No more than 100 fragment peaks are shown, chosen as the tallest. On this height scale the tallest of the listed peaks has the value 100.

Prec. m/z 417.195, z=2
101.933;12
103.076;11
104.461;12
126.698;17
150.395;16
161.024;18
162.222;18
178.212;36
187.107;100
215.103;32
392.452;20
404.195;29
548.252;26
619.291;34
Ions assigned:
404.195 y3
548.252 y5
619.291 y6
215.103 b2
187.107 a2
Candidate sequences:
  DVASGPC[Carbamidomethyl]K (90%)
Mods: carbamidomethylation on C7
Elemental formula: C33H56N10O13S
Theoretical neutral mass: 832.3749 Da
Bond coverage: 3 of 7
Precursor neutral mass: 832.375 Da
Order not shown by the fragments: D1-V2, S4-G5, P6-K8

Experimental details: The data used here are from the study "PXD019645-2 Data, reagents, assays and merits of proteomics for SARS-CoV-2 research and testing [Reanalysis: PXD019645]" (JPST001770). Digestion was done with trypsin. Acquisition instrument: Orbitrap Fusion Lumos.